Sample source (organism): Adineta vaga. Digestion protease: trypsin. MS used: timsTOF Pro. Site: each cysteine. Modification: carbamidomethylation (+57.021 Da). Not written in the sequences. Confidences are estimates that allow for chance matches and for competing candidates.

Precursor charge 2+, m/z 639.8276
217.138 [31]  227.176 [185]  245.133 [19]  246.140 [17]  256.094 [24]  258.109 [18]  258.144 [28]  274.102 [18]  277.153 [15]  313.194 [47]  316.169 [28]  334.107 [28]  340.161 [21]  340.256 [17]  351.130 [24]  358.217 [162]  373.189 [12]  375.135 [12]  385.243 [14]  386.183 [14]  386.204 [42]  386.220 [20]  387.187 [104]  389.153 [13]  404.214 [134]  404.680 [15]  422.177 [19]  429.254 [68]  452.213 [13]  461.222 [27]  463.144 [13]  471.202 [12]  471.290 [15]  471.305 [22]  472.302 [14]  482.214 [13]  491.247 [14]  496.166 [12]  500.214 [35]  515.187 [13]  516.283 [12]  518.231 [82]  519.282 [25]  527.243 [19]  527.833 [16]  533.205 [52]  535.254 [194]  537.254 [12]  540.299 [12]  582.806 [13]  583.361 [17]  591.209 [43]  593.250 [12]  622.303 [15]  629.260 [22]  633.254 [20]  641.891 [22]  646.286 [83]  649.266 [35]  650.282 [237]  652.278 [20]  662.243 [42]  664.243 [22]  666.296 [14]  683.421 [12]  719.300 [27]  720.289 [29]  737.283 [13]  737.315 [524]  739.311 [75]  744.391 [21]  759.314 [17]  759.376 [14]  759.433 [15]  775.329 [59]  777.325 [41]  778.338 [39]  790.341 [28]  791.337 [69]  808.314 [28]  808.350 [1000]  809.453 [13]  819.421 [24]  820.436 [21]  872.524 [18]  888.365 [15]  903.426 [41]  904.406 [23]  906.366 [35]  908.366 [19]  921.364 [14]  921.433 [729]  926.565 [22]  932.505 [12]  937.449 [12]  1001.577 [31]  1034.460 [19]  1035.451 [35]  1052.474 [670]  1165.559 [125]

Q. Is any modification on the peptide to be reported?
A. No, none to report.

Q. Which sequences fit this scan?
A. {"ILMLASDMQEK": "secure"}

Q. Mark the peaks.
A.
404.214 → y3
535.254 → y4
650.282 → y5
737.315 → y6
808.350 → y7
404.680 → y7^2+
921.433 → y8
461.222 → y8^2+
1052.474 → y9
1165.559 → y10
227.176 → b2
358.217 → b3
471.305 → b4
744.391 → b7
258.144 → y2-H2O
386.204 → y3-H2O
387.187 → y3-NH3
518.231 → y4-NH3
633.254 → y5-NH3
719.300 → y6-H2O
720.289 → y6-NH3
790.341 → y7-H2O
903.426 → y8-H2O
904.406 → y8-NH3
452.213 → y8-H2O^2+
1034.460 → y9-H2O
1035.451 → y9-NH3
217.138 → LM-CO internal
245.133 → LM internal
256.094 → ASD-H2O internal
258.109 → QE internal
274.102 → ASD internal
316.169 → MLA internal
334.107 → SDM internal
375.135 → DMQ internal
429.254 → LMLA internal

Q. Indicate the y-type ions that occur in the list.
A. y3, y4, y5, y6, y7, y8, y9 and y10.

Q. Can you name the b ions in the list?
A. b2, b3, b4 and b7.

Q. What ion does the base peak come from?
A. The peak at m/z 808.350 is the ion y7, which here means the last 7 residues (ASDMQEK), charge 1+.

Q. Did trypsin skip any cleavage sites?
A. Zero missed sites.